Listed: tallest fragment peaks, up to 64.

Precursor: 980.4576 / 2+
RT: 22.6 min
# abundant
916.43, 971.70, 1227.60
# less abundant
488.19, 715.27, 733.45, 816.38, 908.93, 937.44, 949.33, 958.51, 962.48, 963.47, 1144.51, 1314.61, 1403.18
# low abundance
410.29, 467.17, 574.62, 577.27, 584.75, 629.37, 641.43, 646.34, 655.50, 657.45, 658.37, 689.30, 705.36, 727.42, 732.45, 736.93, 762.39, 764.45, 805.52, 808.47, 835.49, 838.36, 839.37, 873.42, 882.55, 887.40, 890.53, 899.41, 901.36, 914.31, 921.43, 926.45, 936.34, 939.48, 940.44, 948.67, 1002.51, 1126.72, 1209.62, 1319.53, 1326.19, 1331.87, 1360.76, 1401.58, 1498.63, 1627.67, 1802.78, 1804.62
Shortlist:
* [TMT6plex]-EEASSPGAGEGPAEEGTR: 0.99
Molecular formula: C76[13C]4H127N22[15N]O34; Error: -0.7 ppm; Intensity explained: 37%; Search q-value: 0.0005; From protein: Protein FAM83H (FAM83H, Q6ZRV2)
Marked peaks:
1227.60	y(13)
971.70	p-H2O++
1144.51	b(10)
733.45	b(5)
816.38	y(8)
958.51	b(8)
1314.61	y(14)
488.19	b(2)
715.27	b(5)-H2O
705.36	a(5)
646.34	b(4)
736.93	y(16)++
1627.67	b(15)
1002.51	y(10)
1401.58	y(15)
1498.63	b(14)
1209.62	y(13)-H2O
887.40	b(7)

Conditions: The biological source of the sample is Homo sapiens. Recorded for this sample: fraction: 2. The proteins had been digested by trypsin. Peptides were fragmented with CID and the spectra were recorded on Orbitrap Fusion Lumos. Fragment masses are of low resolution, good to about 0.5 m/z.